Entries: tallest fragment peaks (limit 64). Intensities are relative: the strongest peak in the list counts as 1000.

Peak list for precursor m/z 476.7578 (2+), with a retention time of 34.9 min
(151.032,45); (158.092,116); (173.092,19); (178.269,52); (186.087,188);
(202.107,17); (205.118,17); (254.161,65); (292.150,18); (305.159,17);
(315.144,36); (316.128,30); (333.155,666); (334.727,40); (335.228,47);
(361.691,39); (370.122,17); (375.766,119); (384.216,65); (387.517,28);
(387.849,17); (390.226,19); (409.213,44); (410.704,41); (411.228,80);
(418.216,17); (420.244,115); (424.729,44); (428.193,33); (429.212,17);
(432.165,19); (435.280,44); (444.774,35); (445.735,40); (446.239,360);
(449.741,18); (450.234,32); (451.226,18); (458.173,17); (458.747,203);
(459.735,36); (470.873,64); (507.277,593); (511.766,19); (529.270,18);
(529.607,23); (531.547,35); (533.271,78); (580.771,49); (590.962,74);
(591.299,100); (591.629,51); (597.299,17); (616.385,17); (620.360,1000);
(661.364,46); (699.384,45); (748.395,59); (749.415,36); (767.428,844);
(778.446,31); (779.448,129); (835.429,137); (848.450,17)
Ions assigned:
a2 158.092
b2 186.087
y2 205.118
y3 292.150
a3 305.159
b3-H2O 315.144
b3-NH3 316.128
b3 333.155
y7^2 384.216
b8-H2O^2 409.213
b8^2 418.216
y4 420.244
b4-NH3 429.212
b4 446.239
y5 507.277
b5 533.271
y6 620.360
b6 661.364
b7 748.395
y7-H2O 749.415
y7 767.428
b8 835.429
Peptide call: NAFLSKSSV
Match confidence: 99%
Runners-up: none in contention
Modified residues: none | Elemental formula: C42H69N11O14 | Error: -1.6 ppm | Share of listed intensity explained: 71% | Backbone bonds with an ion: 7 of 8 | Source protein: E3 ubiquitin-protein ligase RNF213 (RNF213, Q63HN8) | Position in protein: 2663-2671 | Taxon: Homo sapiens | Neutral mass: 951.501 Da

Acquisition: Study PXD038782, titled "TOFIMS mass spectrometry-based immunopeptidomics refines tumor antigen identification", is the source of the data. The sample derives from Homo sapiens. Conditions of this sample: extract: HLA ligand immunoaffinity purification; method: Orbitrap Fusion Lumos DDA. Prep note: protease digestion skipped. Dissociation method: CID.